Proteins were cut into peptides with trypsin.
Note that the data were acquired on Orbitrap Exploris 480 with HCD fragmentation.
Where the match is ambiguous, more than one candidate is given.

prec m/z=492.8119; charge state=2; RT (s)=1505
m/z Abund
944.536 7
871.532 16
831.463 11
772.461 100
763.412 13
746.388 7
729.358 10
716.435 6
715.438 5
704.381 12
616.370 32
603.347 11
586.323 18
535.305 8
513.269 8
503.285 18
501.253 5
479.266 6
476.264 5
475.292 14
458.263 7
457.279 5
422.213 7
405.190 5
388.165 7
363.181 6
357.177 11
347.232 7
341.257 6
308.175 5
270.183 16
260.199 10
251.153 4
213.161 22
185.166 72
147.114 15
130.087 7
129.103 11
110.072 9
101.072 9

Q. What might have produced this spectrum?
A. IVGVLGADIK
Estimated confidence: 0.99

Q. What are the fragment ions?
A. 147.114 -> y1+; 260.199 -> y2+; 503.285 -> y5+; 616.370 -> y6+; 715.438 -> y7+; 772.461 -> y8+; 871.532 -> y9+; 213.161 -> b2+; 270.183 -> b3+; 129.103 -> y1-H2O+; 130.087 -> y1-NH3+; 185.166 -> a2+; 357.177 -> internal-LGAD
Probable co-eluting peptide: NGIHIIDLQQTVK, charge 3, m/z 493.62; its peaks: 347.232 -> y3+; 475.292 -> y4+; 535.305 -> b5+; 603.347 -> y5+; 716.435 -> y6+; 763.412 -> b7+; 831.463 -> y7+